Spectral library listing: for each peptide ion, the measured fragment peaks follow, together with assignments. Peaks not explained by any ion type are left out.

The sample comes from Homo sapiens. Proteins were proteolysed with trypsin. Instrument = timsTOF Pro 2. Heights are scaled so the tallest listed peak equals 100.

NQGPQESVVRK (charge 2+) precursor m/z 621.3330
BEGIN PEAKS
(1241.66 100) = precursor+
(999.56 33) = y9+
(942.53 27) = y8+
(717.42 14) = y6+
(588.38 4) = y5+
(845.48 4) = y7+
(1127.63 3) = y10+
(414.73 2) = y7-NH3++
END PEAKS
Probability correct: 99%

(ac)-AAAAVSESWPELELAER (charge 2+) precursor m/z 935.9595
BEGIN PEAKS
(956.50 100) = y8+
(1229.61 57) = y10+
(426.23 47) = b5+
(711.32 32) = b8-H2O+
(897.40 30) = b9-H2O+
(624.29 28) = b7-H2O+
(1358.67 20) = y11+
(495.25 14) = b6-H2O+
(1143.58 11) = y9+ 13C
(764.38 10) = y13-NH3++
(304.16 10) = y2+
(327.17 9) = b4+
(1142.58 9) = y9+
(617.31 8) = y5+
(1445.69 7) = y12+
END PEAKS
Probability correct: 99%

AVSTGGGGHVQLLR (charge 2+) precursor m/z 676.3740
BEGIN PEAKS
(1351.74 100) = precursor+
(1094.59 63) = y11+
(993.56 43) = y10+
(1181.63 31) = y12+
(936.53 28) = y9+
(529.34 20) = y4+
(879.53 18) = y8+
(591.32 16) = y12++
(640.86 13) = y13++
(468.77 11) = y9++
(765.46 9) = y6+
(724.33 8) = b9+
(288.20 7) = y2+
(1164.63 7) = y12-NH3+
(240.14 6) = b3-H2O+
(628.41 5) = y5+
(524.27 5) = b12-NH3++
END PEAKS
Probability correct: 99%

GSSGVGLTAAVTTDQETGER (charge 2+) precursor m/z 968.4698
BEGIN PEAKS
(1935.92 100) = precursor+
(1036.45 19) = y9+
(1206.55 12) = y11+
(1378.64 9) = y13+
(1135.53 7) = y10+
(1277.59 6) = y12+
(900.48 6) = b11+
(935.40 6) = y8+
(801.42 5) = b10+
(558.29 4) = b7+
(783.39 4) = b10-H2O+
(730.37 4) = b9+
(882.47 3) = b11-H2O+
(641.32 3) = b8-H2O+
(712.36 3) = b9-H2O+
(540.27 3) = b7-H2O+
(834.36 3) = y7+
(1001.53 2) = b12+
(462.23 2) = y4+
(719.33 2) = y6+
(530.29 2) = a7+
(659.34 2) = b8+
(766.35 2) = y15-NH3++
(824.41 2) = y16++
(388.18 1) = b5+
END PEAKS
Probability correct: 99%